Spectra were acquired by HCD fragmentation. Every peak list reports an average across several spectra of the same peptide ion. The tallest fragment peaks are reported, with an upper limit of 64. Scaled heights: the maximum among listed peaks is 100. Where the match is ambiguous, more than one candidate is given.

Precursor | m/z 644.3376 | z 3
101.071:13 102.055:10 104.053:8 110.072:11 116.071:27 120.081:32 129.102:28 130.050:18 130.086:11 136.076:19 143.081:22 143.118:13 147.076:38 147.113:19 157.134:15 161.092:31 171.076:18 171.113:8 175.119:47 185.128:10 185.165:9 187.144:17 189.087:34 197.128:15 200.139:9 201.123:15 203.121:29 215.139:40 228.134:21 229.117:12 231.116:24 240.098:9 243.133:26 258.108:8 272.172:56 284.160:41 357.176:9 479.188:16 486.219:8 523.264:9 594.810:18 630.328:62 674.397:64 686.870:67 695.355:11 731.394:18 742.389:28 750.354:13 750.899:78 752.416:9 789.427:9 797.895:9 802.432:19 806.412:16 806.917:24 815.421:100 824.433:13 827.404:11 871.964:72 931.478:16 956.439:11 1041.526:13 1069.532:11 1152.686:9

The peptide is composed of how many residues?
The peptide has 17 residues.

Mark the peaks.
175.119 = y1 +R, 674.397 = y6, 789.427 = y7 +D, 594.810 = y10++ +NRE, 630.328 = y11++ +A, 686.870 = y12++ +L, 750.899 = y13++ +Q, 815.421 = y14++ +E, 871.964 = y15++ +L, 189.087 = b2 +ST, 742.389 = y13-NH3++, 806.412 = y14-H2O++, 171.076 = b2-H2O, 284.160 = b3-H2O, 161.092 = a2, 157.134 = LA-CO internal, 185.128 = LA internal, 187.144 = TL-CO internal, 197.128 = TL-H2O internal, 215.139 = TL internal, 240.098 = EQ-H2O internal, 243.133 = LE internal, 258.108 = EQ internal, 101.071 = Imm-Q, 102.055 = Imm-E, 120.081 = Imm-F, 806.917 = y14-H2O++ isotope

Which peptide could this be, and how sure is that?
STLEQLANREDGPFVVR
ID confidence: high

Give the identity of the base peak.
That's y14++ at m/z 815.421, in other words the last 14 residues (EQLANREDGPFVVR), charge 2+.

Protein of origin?
UPF0502 protein YceH (yceH, P29217), residues 135 to 151.

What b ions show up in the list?
b2.